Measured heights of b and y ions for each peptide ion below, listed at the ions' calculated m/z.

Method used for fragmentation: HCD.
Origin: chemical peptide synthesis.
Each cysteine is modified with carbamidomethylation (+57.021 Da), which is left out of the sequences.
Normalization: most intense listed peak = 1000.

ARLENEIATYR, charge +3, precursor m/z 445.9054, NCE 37
510.267/1000 = y4
713.358/559 = b6
175.119/517 = y1
584.315/408 = b5
439.230/301 = y3
470.272/231 = b4
623.351/169 = y5
338.182/131 = y2
228.146/75 = b2
341.230/41 = b3
357.182/34 = b6(2+)

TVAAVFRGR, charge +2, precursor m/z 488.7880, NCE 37
175.119/1000 = y1
201.123/180 = b2
776.453/127 = y7
388.730/98 = y7(2+)
705.415/56 = y6
438.264/55 = y8(2+)
272.160/53 = b3
353.211/36 = y6(2+)
232.140/32 = y2
343.198/25 = b4
634.378/23 = y5

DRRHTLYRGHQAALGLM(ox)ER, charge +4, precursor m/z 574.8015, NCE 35
559.301/1000 = b14(3+)
175.119/177 = y1
578.308/126 = b15(3+)
578.310/126 = b9(2+)
521.606/107 = b13(3+)
571.293/94 = y10(2+)
497.927/82 = b12(3+)
431.562/76 = b10(3+)
621.302/76 = y5
474.248/60 = b11(3+)
616.003/38 = b16(3+)
214.622/37 = b3(2+)
734.387/28 = y6
304.162/23 = y2
805.424/21 = y7
428.236/20 = b3
866.959/18 = b15(2+)
451.197/18 = y3
549.799/18 = b8(2+)
665.015/13 = b17(3+)
565.295/13 = b4
781.906/13 = b13(2+)
283.151/13 = b4(2+)
876.461/12 = y8
367.697/11 = y6(2+)
646.840/11 = b10(2+)
366.869/10 = b8(3+)
710.869/8 = b11(2+)
746.387/6 = b12(2+)
666.343/6 = b5
675.690/6 = y17(3+)
272.135/6 = b2
385.876/6 = b9(3+)
502.763/3 = y9(2+)
333.675/3 = b5(2+)

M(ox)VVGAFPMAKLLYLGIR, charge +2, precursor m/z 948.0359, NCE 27
1274.765/1000 = y11
824.984/348 = y15(2+)
1549.892/304 = y14
1421.834/274 = y12
775.450/192 = y14(2+)
346.180/179 = b3
711.421/155 = y12(2+)
637.886/152 = y11(2+)
621.307/133 = b6
474.238/132 = b5
1648.961/100 = y15
1492.871/87 = y13
746.939/86 = y13(2+)
247.111/77 = b2
1046.672/68 = y9
1177.713/61 = y10
403.201/56 = b4
175.119/54 = y1

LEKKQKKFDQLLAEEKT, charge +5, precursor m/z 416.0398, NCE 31
637.367/1000 = b10(2+)
693.909/751 = b11(2+)
120.066/541 = y1
248.160/532 = y2
462.942/488 = b11(3+)
577.283/405 = y5
377.203/377 = y3
506.246/342 = y4
573.338/323 = b9(2+)
243.134/228 = b2
425.247/224 = b10(3+)
750.451/113 = b12(2+)
500.636/92 = b12(3+)
382.561/87 = b9(3+)
515.824/72 = b8(2+)
289.145/63 = y5(2+)
883.572/39 = b7
627.382/38 = b5
499.324/33 = b4
690.367/32 = y6

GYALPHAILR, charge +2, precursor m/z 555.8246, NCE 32
706.436/1000 = y6
292.129/533 = b3
353.722/290 = y6(2+)
221.092/280 = b2
305.195/106 = y5(2+)
890.557/105 = y8
472.324/85 = y4
819.520/78 = y7
609.383/75 = y5
410.264/40 = y7(2+)
175.119/35 = y1
445.782/21 = y8(2+)
401.287/19 = y3
405.213/14 = b4
288.203/14 = y2
527.314/10 = y9(2+)
710.362/6 = b7
823.446/6 = b8
639.325/4 = b6
502.266/3 = b5
936.530/3 = b9

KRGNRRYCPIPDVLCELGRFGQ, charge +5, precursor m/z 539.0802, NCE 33
505.265/1000 = b12(3+)
538.288/428 = b13(3+)
564.289/328 = y5
575.982/192 = b14(3+)
677.373/164 = y6
672.340/105 = b16(3+)
806.416/101 = y7
757.394/100 = b12(2+)
806.928/99 = b13(2+)
966.446/55 = y8
147.076/51 = y1
434.572/50 = b10(3+)
629.326/48 = b15(3+)
863.470/28 = b14(2+)
339.190/25 = y6(2+)
483.727/20 = y8(2+)
651.354/19 = b10(2+)
204.098/15 = y2
507.267/13 = y4
351.166/11 = y3
456.268/6 = b4
466.923/5 = b11(3+)
396.877/5 = b9(3+)
282.648/2 = y5(2+)
540.269/2 = y9(2+)
285.203/2 = b2

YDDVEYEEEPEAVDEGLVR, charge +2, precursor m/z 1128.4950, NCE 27
1084.563/1000 = y10
1213.606/267 = y11
1342.649/257 = y12
1471.691/250 = y13
1634.754/237 = y14
394.124/211 = b3
622.235/161 = b5
688.362/161 = y6
1172.427/134 = b9
1763.797/102 = y15
1043.384/94 = b8
573.336/87 = y5
785.299/84 = b6
858.468/84 = y8
914.341/81 = b7
787.431/78 = y7
493.193/71 = b4
444.293/66 = y4
175.119/50 = y1
987.511/27 = y9
279.098/26 = b2
274.187/24 = y2
1469.559/21 = b12

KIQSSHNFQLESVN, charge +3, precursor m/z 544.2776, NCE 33
133.061/1000 = y1
535.773/476 = b9(2+)
592.315/220 = b10(2+)
544.309/200 = b5
656.836/122 = b11(2+)
471.743/114 = b8(2+)
700.352/89 = b12(2+)
398.209/82 = b7(2+)
942.479/46 = b8
232.129/43 = y2
1070.538/34 = b9
681.368/30 = b6
242.186/21 = b2
795.411/17 = b7
370.245/13 = b3
341.188/11 = b6(2+)
561.288/8 = y5
457.277/6 = b4
1183.622/4 = b10
448.204/4 = y4
319.161/4 = y3

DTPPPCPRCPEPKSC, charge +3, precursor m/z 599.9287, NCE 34
179.048/1000 = y1
742.826/582 = y12(2+)
694.299/441 = y11(2+)
491.228/200 = y4
217.082/126 = b2
791.352/112 = y13(2+)
266.081/104 = y2
645.773/84 = y10(2+)
565.758/72 = y9(2+)
1130.508/45 = y9
1387.592/41 = y11
394.175/23 = y3

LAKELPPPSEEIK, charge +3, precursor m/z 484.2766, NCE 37
702.367/1000 = y6
799.420/532 = y7
555.350/501 = b5
442.266/240 = b4
652.403/237 = b6
605.314/227 = y5
260.197/216 = y2
147.113/131 = y1
326.705/129 = b6(2+)
400.213/117 = y7(2+)
896.472/89 = y8
518.282/86 = y4
389.239/68 = y3
185.128/58 = b2
278.179/17 = b5(2+)

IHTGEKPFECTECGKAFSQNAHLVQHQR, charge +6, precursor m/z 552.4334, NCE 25
251.150/1000 = b2
459.257/509 = y7(2+)
627.648/360 = y16(3+)
704.345/327 = y18(3+)
659.342/296 = y11(2+)
757.688/279 = y19(3+)
303.178/219 = y2
882.076/178 = y22(3+)
440.236/178 = y3
667.363/177 = y5
768.395/171 = y13(2+)
494.775/170 = y8(2+)
352.198/142 = b3
551.797/141 = y9(2+)
800.703/140 = y20(3+)
670.662/127 = y17(3+)
780.448/126 = y6
568.295/115 = y4
732.876/99 = y12(2+)
390.727/97 = y6(2+)
520.264/83 = b9(2+)
574.305/75 = y15(3+)
538.262/73 = b5
615.826/68 = y10(2+)
555.297/64 = y14(3+)
439.897/63 = y11(3+)
600.279/62 = b10(2+)
860.953/61 = y15(2+)
175.119/58 = y1
823.851/57 = b14(2+)
488.920/55 = y12(3+)
220.622/55 = y3(2+)
798.360/55 = b21(3+)
330.186/49 = y8(3+)
849.725/48 = y21(3+)
368.200/48 = y9(3+)
306.507/48 = y7(3+)

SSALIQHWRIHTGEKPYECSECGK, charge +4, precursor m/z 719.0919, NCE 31
839.058/1000 = y20(3+)
801.364/885 = y19(3+)
758.677/737 = y18(3+)
246.108/652 = b3
359.193/620 = b4
565.218/554 = y9(2+)
1129.429/535 = y9
712.991/529 = y17(3+)
900.432/468 = y22(3+)
876.753/459 = y21(3+)
872.966/313 = b15(2+)
740.270/305 = y6
364.165/284 = y3
175.071/248 = b2
147.113/227 = y1
808.918/198 = b14(2+)
772.821/197 = y13(2+)
869.313/183 = y7
204.134/172 = y2
1032.376/157 = y8
650.965/156 = y16(3+)
540.291/148 = b9(2+)
580.240/144 = y5
472.277/138 = b5
665.362/134 = b11(2+)
929.443/124 = y23(3+)
1137.513/112 = y18(2+)
737.394/108 = b7
897.893/95 = y15(2+)
493.208/94 = y4
629.266/88 = y10(2+)
765.376/87 = b19(3+)
837.401/85 = b21(3+)
841.351/82 = y14(2+)
669.018/75 = b17(3+)
247.107/71 = y4(2+)
582.313/59 = b15(3+)

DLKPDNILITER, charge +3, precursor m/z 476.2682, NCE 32
518.293/1000 = y4
631.377/614 = y5
683.336/460 = b6
405.209/456 = y3
796.420/305 = b7
175.119/181 = y1
569.293/62 = b5
304.162/51 = y2
909.504/43 = b8
229.118/35 = b2
599.843/29 = y10(2+)
342.172/26 = b6(2+)
259.650/22 = y4(2+)
357.213/18 = b3
744.461/18 = y6
203.108/9 = y3(2+)
316.192/6 = y5(2+)